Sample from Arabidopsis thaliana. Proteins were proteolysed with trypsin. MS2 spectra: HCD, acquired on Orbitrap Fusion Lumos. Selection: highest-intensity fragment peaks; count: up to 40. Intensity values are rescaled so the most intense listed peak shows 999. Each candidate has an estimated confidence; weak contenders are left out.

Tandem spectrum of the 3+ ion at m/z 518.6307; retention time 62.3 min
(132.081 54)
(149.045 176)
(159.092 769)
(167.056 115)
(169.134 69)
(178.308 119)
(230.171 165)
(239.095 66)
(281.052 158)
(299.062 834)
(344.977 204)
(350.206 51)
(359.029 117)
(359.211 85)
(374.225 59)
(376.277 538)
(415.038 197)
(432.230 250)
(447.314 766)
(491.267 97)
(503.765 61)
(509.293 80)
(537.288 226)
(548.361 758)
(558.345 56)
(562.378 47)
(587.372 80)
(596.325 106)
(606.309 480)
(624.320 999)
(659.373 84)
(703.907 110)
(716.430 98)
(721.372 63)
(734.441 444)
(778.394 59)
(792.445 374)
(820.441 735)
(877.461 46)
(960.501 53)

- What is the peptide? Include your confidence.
  [TMT6plex]-SGYSPVWTAK[TMT6plex]
Confidence: 99%

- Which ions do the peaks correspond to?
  {"376.28": "y1", "447.31": "y2", "548.36": "y3", "734.44": "y4", "374.23": "b2", "537.29": "b3", "624.32": "b4", "721.37": "b5", "820.44": "b6", "716.43": "y4-H2O", "359.21": "y4-NH3^2+", "606.31": "b4-H2O", "596.33": "a4", "792.45": "a6", "159.09": "W immonium", "230.17": "intact tag"}

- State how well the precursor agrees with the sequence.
  With a calculated m/z of 518.6291, the error comes to +3.1 ppm.

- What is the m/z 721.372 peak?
  The peak at m/z 721.372 is the ion b5, which here means the first 5 residues (SGYSP), charge 1+.

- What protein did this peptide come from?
  Btz domain-containing protein (C24_LOCUS1577, A0A5S9UHV7), residues 325 to 334 (not unique: other genes encoding it, 6).

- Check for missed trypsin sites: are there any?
  No, none.